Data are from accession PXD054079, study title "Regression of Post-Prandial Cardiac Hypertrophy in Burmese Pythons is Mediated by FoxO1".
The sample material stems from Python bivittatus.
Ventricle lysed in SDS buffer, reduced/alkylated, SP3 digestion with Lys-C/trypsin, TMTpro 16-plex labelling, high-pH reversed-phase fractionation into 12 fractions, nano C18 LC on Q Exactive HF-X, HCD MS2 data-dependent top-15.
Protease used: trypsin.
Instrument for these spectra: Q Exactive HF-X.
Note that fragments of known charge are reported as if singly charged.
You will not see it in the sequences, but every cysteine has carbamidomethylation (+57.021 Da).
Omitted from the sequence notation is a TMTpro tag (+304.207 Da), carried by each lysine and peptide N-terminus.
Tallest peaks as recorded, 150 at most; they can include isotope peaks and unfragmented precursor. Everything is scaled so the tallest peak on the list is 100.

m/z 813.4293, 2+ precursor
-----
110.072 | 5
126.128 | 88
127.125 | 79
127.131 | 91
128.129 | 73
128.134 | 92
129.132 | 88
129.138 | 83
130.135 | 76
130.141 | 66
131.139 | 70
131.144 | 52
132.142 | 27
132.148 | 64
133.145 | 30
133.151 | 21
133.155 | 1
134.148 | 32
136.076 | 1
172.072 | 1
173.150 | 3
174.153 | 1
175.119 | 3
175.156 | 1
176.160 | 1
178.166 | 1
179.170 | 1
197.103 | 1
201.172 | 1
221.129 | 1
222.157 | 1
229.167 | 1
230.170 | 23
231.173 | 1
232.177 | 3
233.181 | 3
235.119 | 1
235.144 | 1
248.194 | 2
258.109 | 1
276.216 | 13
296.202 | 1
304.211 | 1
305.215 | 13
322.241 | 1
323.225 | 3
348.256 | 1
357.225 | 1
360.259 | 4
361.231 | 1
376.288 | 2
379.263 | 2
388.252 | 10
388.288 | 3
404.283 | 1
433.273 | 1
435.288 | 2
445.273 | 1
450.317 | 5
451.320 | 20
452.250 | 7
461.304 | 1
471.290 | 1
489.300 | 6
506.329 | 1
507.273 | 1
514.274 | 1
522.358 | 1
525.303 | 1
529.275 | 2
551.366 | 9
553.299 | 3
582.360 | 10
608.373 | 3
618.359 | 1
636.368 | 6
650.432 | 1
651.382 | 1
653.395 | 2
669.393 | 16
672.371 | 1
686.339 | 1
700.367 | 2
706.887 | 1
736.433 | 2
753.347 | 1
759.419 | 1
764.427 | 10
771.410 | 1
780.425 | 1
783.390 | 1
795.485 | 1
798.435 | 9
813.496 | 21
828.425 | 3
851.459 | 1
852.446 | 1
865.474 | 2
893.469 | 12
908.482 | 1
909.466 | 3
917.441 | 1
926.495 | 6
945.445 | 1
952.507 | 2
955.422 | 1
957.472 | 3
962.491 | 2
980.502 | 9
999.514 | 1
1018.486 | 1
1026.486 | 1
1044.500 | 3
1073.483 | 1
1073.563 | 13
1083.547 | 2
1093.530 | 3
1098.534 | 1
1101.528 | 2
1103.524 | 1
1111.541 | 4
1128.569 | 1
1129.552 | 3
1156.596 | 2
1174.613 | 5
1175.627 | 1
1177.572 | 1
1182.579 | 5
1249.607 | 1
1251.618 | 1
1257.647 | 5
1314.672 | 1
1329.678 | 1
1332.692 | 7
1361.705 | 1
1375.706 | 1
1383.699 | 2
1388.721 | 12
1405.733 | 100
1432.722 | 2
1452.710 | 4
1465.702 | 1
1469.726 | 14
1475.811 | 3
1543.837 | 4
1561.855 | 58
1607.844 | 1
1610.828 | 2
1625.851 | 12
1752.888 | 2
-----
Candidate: M(ox)TFQESMK - 99%
Modifications: oxidation on M1 | Molecular formula: C58[13C]14H118N12[15N]4O21S2 | Theoretical neutral mass: 1624.8450 Da | Precursor error: -0.6 ppm | Bonds covered: 7 of 7 | Organism: Python bivittatus | Observed mass: 1624.844 Da | Residues the ladder does not order: none
Peak identities: 126.128 (reporter ion) | 127.125 (reporter ion) | 127.131 (reporter ion) | 128.129 (reporter ion) | 128.134 (reporter ion) | 129.132 (reporter ion) | 129.138 (reporter ion) | 130.135 (reporter ion) | 130.141 (reporter ion) | 131.139 (reporter ion) | 131.144 (reporter ion) | 132.142 (reporter ion) | 132.148 (reporter ion) | 133.145 (reporter ion) | 133.151 (reporter ion) | 133.155 (reporter ion) | 134.148 (reporter ion) | 305.215 (cleaved tag) | 451.320 (y1) | 452.250 (b1) | 489.300 (b2-CH4SO) | 525.303 (a2) | 553.299 (b2) | 582.360 (y2) | 636.368 (b3-CH4SO) | 651.382 (y3-H2O) | 669.393 (y3) | 672.371 (a3) | 700.367 (b3) | 764.427 (b4-CH4SO) | 780.425 (y4-H2O) | 798.435 (y4) | 828.425 (b4) | 893.469 (b5-CH4SO) | 908.482 (y5-H2O) | 909.466 (y5-NH3) | 926.495 (y5) | 957.472 (b5) | 980.502 (b6-CH4SO) | 1026.486 (b6-H2O) | 1044.500 (b6) | 1073.563 (y6) | 1111.541 (b7-CH4SO) | 1156.596 (y7-H2O) | 1174.613 (y7) | 1625.851 (parent)